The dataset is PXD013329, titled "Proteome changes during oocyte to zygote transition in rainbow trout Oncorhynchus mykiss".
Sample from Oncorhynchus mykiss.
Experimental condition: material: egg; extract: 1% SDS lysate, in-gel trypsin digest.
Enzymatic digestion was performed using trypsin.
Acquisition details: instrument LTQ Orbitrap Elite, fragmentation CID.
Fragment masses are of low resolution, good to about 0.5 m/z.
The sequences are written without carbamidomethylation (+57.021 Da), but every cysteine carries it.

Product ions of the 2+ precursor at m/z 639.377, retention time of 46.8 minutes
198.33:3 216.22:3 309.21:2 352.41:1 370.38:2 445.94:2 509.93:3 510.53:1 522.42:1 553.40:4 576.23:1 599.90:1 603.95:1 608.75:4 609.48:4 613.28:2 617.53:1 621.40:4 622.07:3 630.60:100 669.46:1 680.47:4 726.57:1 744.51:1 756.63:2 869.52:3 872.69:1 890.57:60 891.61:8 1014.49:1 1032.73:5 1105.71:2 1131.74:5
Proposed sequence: ATSKPLASIYVK
Certainty: secure, 99%
Runners-up: n/a
PTMs: none
Monoisotopic mass: 1276.7391 Da
Explained intensity: 85%
Cleavages seen: 9 of 11
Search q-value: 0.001
Precursor neutral mass: 1276.739 Da
Cleavage: one end was not made by the enzyme
Peak annotations:
630.60: parent-H2O^2
890.57: y8
891.61: y8 iso1
1032.73: b10
1131.74: b11
553.40: y10^2
680.47: y6
609.48: y5
509.93: y9^2
869.52: b9
370.38: b4-H2O
756.63: b8
522.42: y4
669.46: b7